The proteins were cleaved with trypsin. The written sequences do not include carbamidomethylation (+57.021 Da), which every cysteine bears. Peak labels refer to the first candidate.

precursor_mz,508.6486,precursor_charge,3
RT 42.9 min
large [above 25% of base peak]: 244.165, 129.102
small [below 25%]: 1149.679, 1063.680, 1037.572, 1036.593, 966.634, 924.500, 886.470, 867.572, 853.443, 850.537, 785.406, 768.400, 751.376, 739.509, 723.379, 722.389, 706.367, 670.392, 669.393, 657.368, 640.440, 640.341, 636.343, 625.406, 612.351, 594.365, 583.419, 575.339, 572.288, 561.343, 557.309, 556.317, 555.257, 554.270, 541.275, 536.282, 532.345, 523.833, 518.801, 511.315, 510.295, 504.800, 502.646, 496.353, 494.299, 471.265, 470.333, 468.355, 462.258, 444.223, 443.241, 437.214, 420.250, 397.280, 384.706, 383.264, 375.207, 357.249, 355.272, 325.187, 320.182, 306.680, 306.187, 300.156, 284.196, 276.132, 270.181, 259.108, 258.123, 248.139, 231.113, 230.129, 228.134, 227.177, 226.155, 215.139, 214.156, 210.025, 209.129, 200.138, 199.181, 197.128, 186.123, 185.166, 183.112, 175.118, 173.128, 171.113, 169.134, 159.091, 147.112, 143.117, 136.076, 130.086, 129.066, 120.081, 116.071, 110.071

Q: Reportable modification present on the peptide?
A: No, none to report.

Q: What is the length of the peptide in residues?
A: Length: 14 residues.

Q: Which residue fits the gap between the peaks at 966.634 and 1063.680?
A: The peaks are 97.046 apart, matching proline (P) with residue mass 97.053.

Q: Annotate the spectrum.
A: {"F immonium": 120.081, "y1-18": 129.102, "y1-17": 130.086, "internal GI-28": 143.117, "y1": 147.112, "internal PV-28": 169.134, "internal GI": 171.113, "internal GK": 186.123, "internal PV": 197.128, "internal II-28": 199.181, "internal VQ-28": 200.138, "y2-18": 226.155, "internal II": 227.177, "internal VQ": 228.134, "y2": 244.165, "a2": 248.139, "b2-18": 258.123, "b2-17": 259.108, "internal VGI": 270.181, "b2": 276.132, "internal GII": 284.196, "b6-18^2": 320.182, "internal PVQ": 325.187, "y3": 357.249, "internal VGII": 383.264, "b7-17^2": 384.706, "internal GIII": 397.280, "b4-18": 443.241, "b4-17": 444.223, "b9-18^2": 462.258, "y4": 470.333, "b9^2": 471.265, "p-18^3": 502.646, "b10-18^2": 518.801, "y10-17^2": 523.833, "y10^2": 532.345, "b5-17": 541.275, "b11-18^2": 575.339, "y5": 583.419, "internal PVQVGI": 594.365, "b6-17": 640.341, "y6": 640.440, "b6": 657.368, "y7": 739.509, "b7-17": 768.400, "y8-17": 850.537, "y8": 867.572, "b9-17": 924.500, "y9": 966.634, "b10-18": 1036.593, "b10-17": 1037.572, "y10": 1063.680, "b11-18": 1149.679}

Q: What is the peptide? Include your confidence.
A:
- QFGKPVQVGIIIPK	secure

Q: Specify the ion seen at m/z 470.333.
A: m/z 470.333 = y4; the last 4 residues (IIPK), charge 1+.

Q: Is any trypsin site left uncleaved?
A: No.

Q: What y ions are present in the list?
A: y1, y2, y3, y4, y5, y6, y7, y8, y9 and y10.

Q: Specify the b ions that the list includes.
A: b2, b6 and b9.